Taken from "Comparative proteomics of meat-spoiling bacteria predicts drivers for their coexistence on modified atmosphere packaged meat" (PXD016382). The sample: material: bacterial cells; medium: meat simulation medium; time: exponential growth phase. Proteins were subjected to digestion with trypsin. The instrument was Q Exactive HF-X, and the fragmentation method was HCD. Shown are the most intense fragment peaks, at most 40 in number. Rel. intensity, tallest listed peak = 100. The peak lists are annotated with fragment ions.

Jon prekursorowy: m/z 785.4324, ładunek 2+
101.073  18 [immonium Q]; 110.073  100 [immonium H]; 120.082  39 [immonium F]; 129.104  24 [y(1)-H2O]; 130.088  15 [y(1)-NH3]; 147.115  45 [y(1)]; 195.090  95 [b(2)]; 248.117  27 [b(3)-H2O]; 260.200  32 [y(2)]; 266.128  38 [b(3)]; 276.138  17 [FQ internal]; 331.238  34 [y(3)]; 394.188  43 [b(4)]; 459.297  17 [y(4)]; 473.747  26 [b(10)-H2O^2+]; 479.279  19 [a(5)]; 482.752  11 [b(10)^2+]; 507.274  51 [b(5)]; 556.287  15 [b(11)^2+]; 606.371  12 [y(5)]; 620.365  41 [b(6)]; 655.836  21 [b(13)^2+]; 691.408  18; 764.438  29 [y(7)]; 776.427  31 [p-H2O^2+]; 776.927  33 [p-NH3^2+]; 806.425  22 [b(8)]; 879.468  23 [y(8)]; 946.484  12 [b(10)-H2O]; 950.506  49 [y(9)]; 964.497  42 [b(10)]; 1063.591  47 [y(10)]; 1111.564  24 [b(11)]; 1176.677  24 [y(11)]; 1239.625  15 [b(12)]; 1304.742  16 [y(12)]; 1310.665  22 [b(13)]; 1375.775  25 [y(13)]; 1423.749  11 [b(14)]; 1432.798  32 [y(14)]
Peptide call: HGAQLLADSAFQALK [0.99]
Elemental formula: C70H112N20O21
Error: +12.2 ppm
Matched intensity: 99%
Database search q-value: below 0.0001
Order not fixed by the main ion series: S9-A10